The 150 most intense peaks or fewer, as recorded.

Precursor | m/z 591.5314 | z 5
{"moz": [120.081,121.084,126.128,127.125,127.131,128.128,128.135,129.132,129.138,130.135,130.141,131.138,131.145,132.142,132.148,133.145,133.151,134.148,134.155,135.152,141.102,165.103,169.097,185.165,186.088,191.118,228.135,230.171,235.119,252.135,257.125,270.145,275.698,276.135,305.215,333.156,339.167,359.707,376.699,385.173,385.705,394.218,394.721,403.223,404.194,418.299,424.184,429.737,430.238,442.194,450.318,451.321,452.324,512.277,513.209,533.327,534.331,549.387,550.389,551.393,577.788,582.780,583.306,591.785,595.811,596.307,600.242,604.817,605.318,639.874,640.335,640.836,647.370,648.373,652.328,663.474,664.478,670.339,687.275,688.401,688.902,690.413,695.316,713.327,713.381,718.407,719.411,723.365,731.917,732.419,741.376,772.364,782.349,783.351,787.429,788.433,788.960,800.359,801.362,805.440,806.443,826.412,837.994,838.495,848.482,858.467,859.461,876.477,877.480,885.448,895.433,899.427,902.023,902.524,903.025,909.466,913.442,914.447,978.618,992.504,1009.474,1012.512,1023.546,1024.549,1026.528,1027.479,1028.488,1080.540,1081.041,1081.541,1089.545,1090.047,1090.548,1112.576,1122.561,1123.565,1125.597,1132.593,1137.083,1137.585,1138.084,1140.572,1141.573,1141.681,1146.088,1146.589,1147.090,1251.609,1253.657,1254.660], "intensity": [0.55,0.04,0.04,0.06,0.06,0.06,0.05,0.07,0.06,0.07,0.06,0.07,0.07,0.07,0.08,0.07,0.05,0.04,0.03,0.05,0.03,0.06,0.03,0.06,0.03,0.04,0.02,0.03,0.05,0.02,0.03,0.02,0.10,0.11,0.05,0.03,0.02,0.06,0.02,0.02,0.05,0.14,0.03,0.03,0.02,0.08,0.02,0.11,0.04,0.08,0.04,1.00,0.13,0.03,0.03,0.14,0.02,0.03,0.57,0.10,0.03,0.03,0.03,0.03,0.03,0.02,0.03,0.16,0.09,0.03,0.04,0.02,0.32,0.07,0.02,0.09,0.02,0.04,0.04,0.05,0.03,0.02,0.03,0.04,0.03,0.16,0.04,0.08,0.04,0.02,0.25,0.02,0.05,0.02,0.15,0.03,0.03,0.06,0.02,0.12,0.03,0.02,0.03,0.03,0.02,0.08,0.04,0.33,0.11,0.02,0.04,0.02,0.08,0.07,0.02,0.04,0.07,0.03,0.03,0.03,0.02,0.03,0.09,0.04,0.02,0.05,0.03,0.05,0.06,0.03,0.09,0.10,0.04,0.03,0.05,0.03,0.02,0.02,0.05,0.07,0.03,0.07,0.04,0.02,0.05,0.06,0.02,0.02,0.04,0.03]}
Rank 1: [TMTpro]-LDNASAFQGAVISPHYDSLLVK[TMTpro] 99%
Elemental formula: C122[13C]14H215N29[15N]4O39; Theoretical neutral mass: 2952.6206 Da; Precursor mass error: +0.0 ppm; Explained intensity: 70%; Backbone bonds with an ion: 18 of 21; Stretches of unproven order: G9-A10, V11-I12, D17-S18
Peak identities: 451.321 (y1) | 550.389 (y2) | 120.081 (F immonium) | 876.477 (b6) | 647.370 (b3) | 718.407 (b4) | 787.429 (b5-H2O) | 533.327 (b2) | 452.324 (y1 13C) | 805.440 (b5) | 276.135 (int(FQ)) | 877.480 (b6 13C) | 1090.047 (b18^2 13C) | 275.698 (y2^2) | 551.393 (y2 13C) | 663.474 (y3) | 1089.545 (b18^2) | 1023.546 (b7) | 418.299 (b1) | 858.467 (b6-H2O) | 902.023 (y14^2) | 132.148 (reporter ion) | 132.142 (reporter ion) | 133.145 (reporter ion) | 130.135 (reporter ion) | 1137.585 (b19-H2O^2 13C) | 129.132 (reporter ion) | 648.373 (b3 13C) | 131.138 (reporter ion) | 902.524 (y14^2 13C) | 131.145 (reporter ion) | 1081.041 (b18-H2O^2 13C) | 1146.589 (b19^2 13C) | 127.125 (reporter ion) | 128.128 (reporter ion) | 130.141 (reporter ion) | 127.131 (reporter ion) | 129.138 (reporter ion) | 128.135 (reporter ion) | 688.401 (y9^2) | 1137.083 (b19-H2O^2) | 133.151 (reporter ion) | 1080.540 (b18-H2O^2) | 1146.088 (b19^2) | 235.119 (int(PH)) | 305.215 (cleaved tag) | 135.152 (reporter ion) | 134.148 (reporter ion) | 1090.548 (b18^2 13C2) | 719.411 (b4 13C) | 1024.549 (b7 13C) | 731.917 (y10^2) | 121.084 (F immonium 13C) | 126.128 (reporter ion) | 713.327 (int(PHYDSL)) | 600.242 (int(PHYDS)) | 134.155 (reporter ion) | 1138.084 (b19-H2O^2 13C2) | 806.443 (b5 13C) | 688.902 (y9^2 13C) | 788.433 (b5-H2O 13C) | 1081.541 (b18-H2O^2 13C2) | 639.874 (y8^2) | 837.994 (y12^2) | 186.088 (int(NA)) | 257.125 (int(QGA)) | 333.156 (int(FQG)) | 838.495 (y12^2 13C) | 978.618 (y6) | 513.209 (int(PHYD)) | 1147.090 (b19^2 13C2) | 732.419 (y10^2 13C) | 534.331 (b2 13C) | 903.025 (y14^2 13C2) | 228.135 (int(GAV)) | 664.478 (y3 13C) | 1141.681 (y7) | 690.413 (a4) | 404.194 (int(AFQG)) | 848.482 (a6)

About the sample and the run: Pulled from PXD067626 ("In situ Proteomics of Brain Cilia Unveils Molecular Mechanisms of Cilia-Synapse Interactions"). Species of origin: Mus musculus. Conditions of this sample: extract: streptavidin-enriched biotinylated proteins; fraction: fraction 8. Digest: trypsin. Ion dissociation was performed by HCD.